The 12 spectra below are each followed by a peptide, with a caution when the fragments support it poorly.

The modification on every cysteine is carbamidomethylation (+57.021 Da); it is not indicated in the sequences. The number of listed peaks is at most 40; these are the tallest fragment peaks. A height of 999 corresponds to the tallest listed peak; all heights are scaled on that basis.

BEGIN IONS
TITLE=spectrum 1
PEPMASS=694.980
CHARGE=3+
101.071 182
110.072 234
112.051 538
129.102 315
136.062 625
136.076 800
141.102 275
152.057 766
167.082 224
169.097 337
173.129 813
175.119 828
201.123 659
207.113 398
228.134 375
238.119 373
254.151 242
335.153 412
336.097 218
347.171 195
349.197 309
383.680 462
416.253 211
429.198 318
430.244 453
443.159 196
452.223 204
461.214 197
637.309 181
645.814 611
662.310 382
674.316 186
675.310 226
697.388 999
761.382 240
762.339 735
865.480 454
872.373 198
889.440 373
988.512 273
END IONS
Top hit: SLVNT[+79.9663]PGTPSSTVSAQEGDR (35%); alternatively SLVNTPGT[+79.9663]PSSTVSAQEGDR (25%); alternatively SLVNTPGTPSS[+79.9663]TVSAQEGDR (10%); alternatively SLVNTPGTPS[+79.9663]STVSAQEGDR (10%)
The fragments leave the site open.
What each peak is, taking the likeliest candidate:
ion	m/z
y1	175.12
a2	173.13
y7	762.34
b2	201.12
y6	675.31
internal-T[+79.9663]PG	336.10
y3	347.17
immonium Q	101.07

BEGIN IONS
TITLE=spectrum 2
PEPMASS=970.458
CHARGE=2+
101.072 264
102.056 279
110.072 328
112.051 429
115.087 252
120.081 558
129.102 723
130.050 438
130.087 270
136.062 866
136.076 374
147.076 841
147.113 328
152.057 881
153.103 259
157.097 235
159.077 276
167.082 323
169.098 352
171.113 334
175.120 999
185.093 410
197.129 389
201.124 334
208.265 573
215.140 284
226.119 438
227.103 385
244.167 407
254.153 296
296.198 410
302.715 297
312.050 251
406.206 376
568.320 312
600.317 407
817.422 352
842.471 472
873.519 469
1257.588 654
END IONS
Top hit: LTVATVGGGS[+79.9663]EAGPSGLSSGR (80%); alternatively LTVAT[+79.9663]VGGGSEAGPSGLSSGR (5%)
The fragments leave the site open.
What each peak is, taking the likeliest candidate:
ion	m/z
y1	175.12
y15-H3PO4	1257.59
internal-AGP	226.12
b3-H2O	296.20
b2-H2O	197.13
y4	406.21
y9	817.42
b2	215.14
immonium E	102.06

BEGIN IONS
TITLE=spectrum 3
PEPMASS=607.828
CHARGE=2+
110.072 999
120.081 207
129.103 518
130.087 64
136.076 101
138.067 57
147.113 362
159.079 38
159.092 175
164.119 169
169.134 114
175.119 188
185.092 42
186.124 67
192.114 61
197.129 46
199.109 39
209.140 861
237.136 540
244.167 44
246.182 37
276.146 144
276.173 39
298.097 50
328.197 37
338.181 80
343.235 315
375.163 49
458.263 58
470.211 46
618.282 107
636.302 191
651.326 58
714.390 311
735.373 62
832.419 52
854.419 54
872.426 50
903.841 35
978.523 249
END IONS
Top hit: HVTGSFKDPVK (99%)
Theoretical neutral mass: 1213.6455 Da
Cleavages seen: 6 of 10
What each peak is:
ion	m/z
immonium H	110.07
a2	209.14
b2	237.14
y1-H2O	129.10
y1	147.11
y3	343.24
y9	978.52
immonium F	120.08
internal-PV-CO	169.13
b3	338.18
y1-NH3	130.09
y4	458.26
b8-H2O	854.42
b8	872.43
internal-PV	197.13
internal-FK	276.17
y2	246.18

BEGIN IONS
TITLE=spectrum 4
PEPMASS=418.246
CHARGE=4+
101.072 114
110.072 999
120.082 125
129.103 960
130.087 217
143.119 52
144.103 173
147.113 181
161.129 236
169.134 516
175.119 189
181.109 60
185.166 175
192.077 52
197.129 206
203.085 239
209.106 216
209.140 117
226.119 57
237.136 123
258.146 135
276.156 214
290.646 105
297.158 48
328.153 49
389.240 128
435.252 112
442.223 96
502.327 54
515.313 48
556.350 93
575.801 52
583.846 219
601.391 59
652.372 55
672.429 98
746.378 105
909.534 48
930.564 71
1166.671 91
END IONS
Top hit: VPVAHHVVRPVFGQK (90%)
Theoretical neutral mass: 1668.9576 Da
Cleavages seen: 6 of 14
What each peak is:
ion	m/z
immonium H	110.07
y1-H2O	129.10
a2	169.13
y10++	583.85
y1-NH3	130.09
b2	197.13
y1	147.11
y2-NH3	258.15
immonium F	120.08
internal-HV	237.14
internal-HV-CO	209.14
immonium Q	101.07
y11+++	435.25
y10	1166.67
y8	930.56
y11++	652.37
y9++	515.31

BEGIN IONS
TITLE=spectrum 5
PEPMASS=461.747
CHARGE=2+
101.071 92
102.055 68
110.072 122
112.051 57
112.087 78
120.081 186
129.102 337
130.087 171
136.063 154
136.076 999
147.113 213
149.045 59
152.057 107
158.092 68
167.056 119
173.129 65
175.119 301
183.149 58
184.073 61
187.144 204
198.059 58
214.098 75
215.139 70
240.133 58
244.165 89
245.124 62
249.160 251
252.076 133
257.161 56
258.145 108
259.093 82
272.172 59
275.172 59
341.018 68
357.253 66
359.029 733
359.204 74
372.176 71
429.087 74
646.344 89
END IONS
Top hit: YLEELQK (95%)
Theoretical neutral mass: 921.4807 Da
Cleavages seen: 3 of 6
What each peak is:
ion	m/z
immonium Y	136.08
y1-H2O	129.10
a2	249.16
y1	147.11
y1-NH3	130.09
y2-NH3	258.15
immonium Q	101.07
y5	646.34
internal-LEE	372.18
immonium E	102.06
y2	275.17
y2-H2O	257.16

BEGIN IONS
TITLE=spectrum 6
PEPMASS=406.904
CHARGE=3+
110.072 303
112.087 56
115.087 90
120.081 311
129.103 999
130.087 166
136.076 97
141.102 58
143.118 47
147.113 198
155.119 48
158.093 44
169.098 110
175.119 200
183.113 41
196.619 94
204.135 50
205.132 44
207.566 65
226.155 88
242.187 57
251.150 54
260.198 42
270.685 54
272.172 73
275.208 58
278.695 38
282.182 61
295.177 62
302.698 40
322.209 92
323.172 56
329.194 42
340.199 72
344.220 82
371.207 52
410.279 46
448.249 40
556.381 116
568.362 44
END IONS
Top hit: KAAS[+79.9663]PKPALKK (90%)
Theoretical neutral mass: 1217.6897 Da
Cleavages seen: 3 of 10
What each peak is:
ion	m/z
y1-H2O	129.10
y1	147.11
y1-NH3	130.09
y5	556.38
b4-H3PO4	340.20
y2	275.21
b2-NH3	183.11
y5++	278.70

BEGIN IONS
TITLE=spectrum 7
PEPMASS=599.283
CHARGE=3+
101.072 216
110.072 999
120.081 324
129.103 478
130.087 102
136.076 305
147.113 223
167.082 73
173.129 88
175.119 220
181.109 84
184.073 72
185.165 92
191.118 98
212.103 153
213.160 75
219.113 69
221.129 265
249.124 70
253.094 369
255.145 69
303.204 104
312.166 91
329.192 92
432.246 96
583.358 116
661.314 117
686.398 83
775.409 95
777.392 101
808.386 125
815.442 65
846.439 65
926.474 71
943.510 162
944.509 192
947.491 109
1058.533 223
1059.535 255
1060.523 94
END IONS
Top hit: LKEEYNPNFNDEGVK (90%)
Theoretical neutral mass: 1794.8424 Da
Cleavages seen: 5 of 14
What each peak is:
ion	m/z
y1-H2O	129.10
immonium F	120.08
immonium Y	136.08
y1	147.11
y7	808.39
y6	661.31
y3	303.20
y1-NH3	130.09
y4	432.25

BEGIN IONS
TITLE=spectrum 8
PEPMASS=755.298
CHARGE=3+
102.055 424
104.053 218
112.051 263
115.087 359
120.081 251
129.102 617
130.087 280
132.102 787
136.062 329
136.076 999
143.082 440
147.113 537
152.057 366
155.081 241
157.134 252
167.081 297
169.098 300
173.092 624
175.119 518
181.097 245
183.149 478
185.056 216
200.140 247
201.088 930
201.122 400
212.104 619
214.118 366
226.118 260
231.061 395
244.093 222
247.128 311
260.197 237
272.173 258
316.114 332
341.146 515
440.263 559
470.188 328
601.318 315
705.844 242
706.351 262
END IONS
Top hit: AEMDEAAQM[+15.9949]PLPNEEDDDDL (45%); alternatively AEM[+15.9949]DEAAQMPLPNEEDDDDL (15%)
The fragments leave the site open.
What each peak is, taking the likeliest candidate:
ion	m/z
b2	201.09
y1	132.10
a2	173.09
immonium E	102.06
y2	247.13
immonium M	104.05

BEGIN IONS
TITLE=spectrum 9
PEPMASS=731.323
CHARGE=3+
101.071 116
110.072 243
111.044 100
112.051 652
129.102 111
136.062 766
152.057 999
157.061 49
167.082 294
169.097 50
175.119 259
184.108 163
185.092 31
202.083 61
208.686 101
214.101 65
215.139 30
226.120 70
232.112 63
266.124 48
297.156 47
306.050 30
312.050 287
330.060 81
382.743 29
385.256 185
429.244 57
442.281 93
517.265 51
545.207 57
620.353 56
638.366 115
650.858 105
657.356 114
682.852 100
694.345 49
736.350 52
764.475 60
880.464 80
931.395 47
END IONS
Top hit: QMSNTQSTAHQGNAPSS[+79.9663]PLR (40%); alternatively QMSNTQSTAHQGNAPS[+79.9663]SPLR (20%)
The fragments leave the site open.
What each peak is, taking the likeliest candidate:
ion	m/z
y1	175.12
immonium H	110.07
y3	385.26
a1	101.07
y6-H3PO4	638.37
y9-H3PO4	880.46
a2	232.11
b5-NH3	545.21
y6	736.35
b9-H2O	931.40

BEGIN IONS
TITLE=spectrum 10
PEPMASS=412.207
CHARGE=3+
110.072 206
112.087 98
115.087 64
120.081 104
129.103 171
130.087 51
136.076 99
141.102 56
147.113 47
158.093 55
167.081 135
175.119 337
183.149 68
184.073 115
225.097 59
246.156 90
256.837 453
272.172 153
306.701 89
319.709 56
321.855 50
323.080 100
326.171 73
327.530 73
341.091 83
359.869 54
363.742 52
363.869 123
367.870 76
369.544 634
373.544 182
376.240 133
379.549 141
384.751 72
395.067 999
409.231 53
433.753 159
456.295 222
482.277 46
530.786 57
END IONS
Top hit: SS[+79.9663]PDRRPLAR (70%); alternatively S[+79.9663]SPDRRPLAR (30%)
The fragments leave the site open.
What each peak is, taking the likeliest candidate:
ion	m/z
y1	175.12
y4	456.30
y7-NH3++	433.75
prec-H3PO4+++	379.55
y6-NH3++	376.24
immonium R-NH3	112.09
y2	246.16
y5++	306.70
y8+++	327.53
y6++	384.75
y1-NH3	158.09
y8-NH3++	482.28

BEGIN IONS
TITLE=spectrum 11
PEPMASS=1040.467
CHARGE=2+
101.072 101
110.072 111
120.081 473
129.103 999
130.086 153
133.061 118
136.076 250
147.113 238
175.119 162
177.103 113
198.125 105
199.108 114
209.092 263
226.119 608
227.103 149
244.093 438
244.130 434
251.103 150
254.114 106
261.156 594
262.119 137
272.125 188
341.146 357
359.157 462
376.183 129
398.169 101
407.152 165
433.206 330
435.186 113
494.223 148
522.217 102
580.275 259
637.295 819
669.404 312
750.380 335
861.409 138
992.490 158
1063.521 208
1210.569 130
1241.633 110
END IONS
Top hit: DKDYSFNFANQLGFGDNK (90%)
Theoretical neutral mass: 2078.9334 Da
Cleavages seen: 12 of 17
What each peak is:
ion	m/z
y1-H2O	129.10
y6	637.30
b2-H2O	226.12
y2	261.16
immonium F	120.08
b3	359.16
b2	244.13
b3-H2O	341.15
y7	750.38
y4	433.21
y5	580.28
immonium Y	136.08
y1	147.11
y10	1063.52
y9	992.49
y1-NH3	130.09
internal-YS	251.10
b2-NH3	227.10
a4	494.22
y15++	861.41
internal-FN	262.12
y3	376.18
b4	522.22
immonium Q	101.07
internal-YSF	398.17

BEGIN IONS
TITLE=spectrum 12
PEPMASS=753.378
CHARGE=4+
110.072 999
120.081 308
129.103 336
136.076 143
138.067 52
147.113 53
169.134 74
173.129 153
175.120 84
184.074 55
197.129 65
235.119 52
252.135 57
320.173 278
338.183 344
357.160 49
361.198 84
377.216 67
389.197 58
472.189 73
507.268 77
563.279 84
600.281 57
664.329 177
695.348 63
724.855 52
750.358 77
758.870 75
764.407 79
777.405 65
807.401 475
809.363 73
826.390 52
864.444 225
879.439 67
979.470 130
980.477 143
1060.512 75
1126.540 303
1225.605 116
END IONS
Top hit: SLHPVCDKIEAFPPGHVFDSLTGETTR (99%)
Theoretical neutral mass: 3009.4655 Da
Cleavages seen: 14 of 26
What each peak is:
ion	m/z
immonium H	110.07
y15++	807.40
b3	338.18
immonium F	120.08
y10	1126.54
b3-H2O	320.17
y8	864.44
y6	664.33
a2	173.13
y9 13C	980.48
y9	979.47
y11	1225.61
y1	175.12
y5	563.28
y14-NH3++	750.36
y14++	758.87
internal-PV-CO	169.13
internal-PVCD	472.19
b7	809.36
y3	377.22
internal-PV	197.13
y7	777.41
internal-PPGH	389.20
internal-PVCDK	600.28
internal-PPG	252.14
y22+++	826.39
internal-HP	235.12
internal-PVC	357.16

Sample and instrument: The sample derives from Neurospora crassa. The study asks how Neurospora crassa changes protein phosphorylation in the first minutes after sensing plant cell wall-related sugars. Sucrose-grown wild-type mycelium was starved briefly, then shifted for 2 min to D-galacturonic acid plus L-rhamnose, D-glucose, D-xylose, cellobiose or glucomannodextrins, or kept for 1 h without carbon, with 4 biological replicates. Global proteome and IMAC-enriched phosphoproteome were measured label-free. Digest: trypsin. Instrument of acquisition: Q Exactive.